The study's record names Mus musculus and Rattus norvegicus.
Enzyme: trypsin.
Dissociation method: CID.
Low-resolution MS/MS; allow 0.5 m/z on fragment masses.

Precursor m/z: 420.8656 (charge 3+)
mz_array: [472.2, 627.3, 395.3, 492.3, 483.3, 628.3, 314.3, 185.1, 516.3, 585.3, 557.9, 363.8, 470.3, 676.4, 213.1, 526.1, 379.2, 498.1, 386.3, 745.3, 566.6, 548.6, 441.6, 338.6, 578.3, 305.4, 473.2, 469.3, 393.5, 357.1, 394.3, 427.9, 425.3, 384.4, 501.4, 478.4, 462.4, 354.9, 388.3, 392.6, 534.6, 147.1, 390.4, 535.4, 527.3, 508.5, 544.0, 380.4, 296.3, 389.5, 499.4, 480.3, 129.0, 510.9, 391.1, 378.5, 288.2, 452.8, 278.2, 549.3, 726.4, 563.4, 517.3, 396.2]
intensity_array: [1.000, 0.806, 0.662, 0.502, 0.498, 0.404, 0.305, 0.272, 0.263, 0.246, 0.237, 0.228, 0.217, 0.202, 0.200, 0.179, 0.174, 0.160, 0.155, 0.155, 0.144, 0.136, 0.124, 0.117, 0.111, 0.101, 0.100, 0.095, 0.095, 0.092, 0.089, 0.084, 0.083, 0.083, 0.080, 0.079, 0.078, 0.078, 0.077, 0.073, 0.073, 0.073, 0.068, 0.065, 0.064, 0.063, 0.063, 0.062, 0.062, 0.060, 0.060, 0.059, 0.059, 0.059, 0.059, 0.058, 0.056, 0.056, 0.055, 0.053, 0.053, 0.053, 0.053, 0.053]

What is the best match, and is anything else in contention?
#1 RAEDLC[Carbamidomethyl]HTMK - almost certain, 99%

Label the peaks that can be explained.
y1 +K at 147.1, y2 +M at 278.2, y3 +T at 379.2, y4 +H at 516.3, y5 +C[Carbamidomethyl] at 676.4, y5²⁺ at 338.6, y6²⁺ +L at 395.3, y7²⁺ +D at 452.8, b3 +RAE at 357.1, b4 +D at 472.2, b5 +L at 585.3, b6 +C[Carbamidomethyl] at 745.3, b7²⁺ +H at 441.6, b8²⁺ +T at 492.3, b9²⁺ +M at 557.9, y6-H2O²⁺ at 386.3, b8-H2O²⁺ at 483.3, y3+i at 380.4, b4+i at 473.2

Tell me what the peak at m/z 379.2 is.
The peak at m/z 379.2 is y3: the last 3 residues (TMK), charge 1+.

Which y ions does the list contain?
y1, y2, y3, y4, y5, y6 and y7.

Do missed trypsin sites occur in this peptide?
The sequence shows 1: after R1.

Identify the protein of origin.
Leucine zipper protein 1 (Luzp1, Q8R4U7, Mus musculus), residues 84 to 93 (other genes whose proteins hold it: 1).